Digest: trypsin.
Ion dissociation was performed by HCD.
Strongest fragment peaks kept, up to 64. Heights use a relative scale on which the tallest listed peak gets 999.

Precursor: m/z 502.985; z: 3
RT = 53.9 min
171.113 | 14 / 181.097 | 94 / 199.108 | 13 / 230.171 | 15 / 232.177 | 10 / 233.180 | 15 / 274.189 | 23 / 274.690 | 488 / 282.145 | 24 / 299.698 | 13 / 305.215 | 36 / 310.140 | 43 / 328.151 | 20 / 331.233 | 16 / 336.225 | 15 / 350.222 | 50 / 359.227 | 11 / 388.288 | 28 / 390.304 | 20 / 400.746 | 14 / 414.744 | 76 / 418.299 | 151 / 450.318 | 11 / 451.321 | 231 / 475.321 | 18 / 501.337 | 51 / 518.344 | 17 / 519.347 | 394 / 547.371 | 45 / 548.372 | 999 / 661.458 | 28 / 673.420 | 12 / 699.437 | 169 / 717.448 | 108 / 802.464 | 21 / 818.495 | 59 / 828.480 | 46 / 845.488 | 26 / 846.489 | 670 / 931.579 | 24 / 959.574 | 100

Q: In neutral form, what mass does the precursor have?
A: 1505.933 Da, obtained as 3 × (m/z − 1.00728).

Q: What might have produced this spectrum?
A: [+304.2071]-ITPTELPK[+304.2071] (near certain)

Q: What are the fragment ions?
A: y1 at 451.321; y2 at 548.372; y2++ at 274.690; y3 at 661.458; y3++ at 331.233; b1 at 418.299; b2 at 519.347; b4 at 717.448; b5 at 846.489; b6 at 959.574; b2-H2O at 501.337; b4-H2O at 699.437; b5-H2O at 828.480; a1 at 390.304; a5 at 818.495; a6 at 931.579; internal-TP-CO at 171.113; internal-TP-H2O at 181.097; internal-TP at 199.108; internal-PTE-H2O at 310.140; internal-PTE at 328.151; whole tag at 305.215

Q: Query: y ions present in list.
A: y1, y2 and y3.

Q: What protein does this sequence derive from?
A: Intersectin-1 (Itsn1, Q9Z0R4), residues 1136 to 1143.

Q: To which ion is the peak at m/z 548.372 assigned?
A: m/z 548.372 is labelled y2, which refers to the last 2 residues (PK), charge 1+.